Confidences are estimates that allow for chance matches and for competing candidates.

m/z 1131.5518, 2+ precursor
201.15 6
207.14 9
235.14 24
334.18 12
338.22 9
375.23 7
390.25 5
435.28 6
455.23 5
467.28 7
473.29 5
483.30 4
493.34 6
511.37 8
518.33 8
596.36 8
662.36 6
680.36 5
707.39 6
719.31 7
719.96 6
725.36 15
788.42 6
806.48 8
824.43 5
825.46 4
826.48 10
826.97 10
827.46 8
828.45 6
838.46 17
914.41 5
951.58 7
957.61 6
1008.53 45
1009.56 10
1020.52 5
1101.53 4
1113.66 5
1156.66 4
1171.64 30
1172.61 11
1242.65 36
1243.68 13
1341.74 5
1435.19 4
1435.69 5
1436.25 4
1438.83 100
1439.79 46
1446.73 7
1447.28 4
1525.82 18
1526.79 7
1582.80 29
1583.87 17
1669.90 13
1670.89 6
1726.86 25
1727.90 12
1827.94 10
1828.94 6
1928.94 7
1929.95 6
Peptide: AYVTTGSGSPVAYGLLEEEYR
Est. probability: 0.99
Mass error: +1.7 ppm | Bond coverage: 18 of 20 | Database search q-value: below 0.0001 | Protein: Proteasome subunit beta 2 (psmB2, A9A2U7) | Stretches of unproven order: A1-Y2, Y20-R21
Peak annotations: y12 = 1438.83, y12 isotope = 1439.79, y8 = 1008.53, y10 = 1242.65, y9 = 1171.64, y14 = 1582.80, y16 = 1726.86, b2 = 235.14, y13 = 1525.82, y6 = 838.46, y14 isotope = 1583.87, y5 = 725.36, y10 isotope = 1243.68, y15 = 1669.90, y16 isotope = 1727.90, b3 = 334.18, y9 isotope = 1172.61, y15-H2O 2+ = 826.48, y8 isotope = 1009.56, y17 = 1827.94, a2 = 207.14, y2 = 338.22, y4 = 596.36, b9-H2O = 806.48, b5-H2O = 518.33, b8-H2O = 719.31, y13 isotope = 1526.79, y18 = 1928.94, y3 = 467.28, y7 = 951.58, y12 2+ = 719.96, y18 isotope = 1929.95, y5-H2O = 707.39, b7-H2O = 662.36, y15 isotope = 1670.89, y17 isotope = 1828.94, b4 = 435.28, y11 = 1341.74, b9 = 824.43, y17 2+ = 914.41, b7 = 680.36, b11 = 1020.52

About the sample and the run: Organism: Nitrosopumilus maritimus SCM1. The sample: strain: SCM1; material: whole cells; medium: trace metal clean medium with 1 mM ammonia. The protease used was trypsin. The spectra were recorded on Orbitrap Fusion. Fragments were measured at unit resolution, so match them within 0.5 m/z.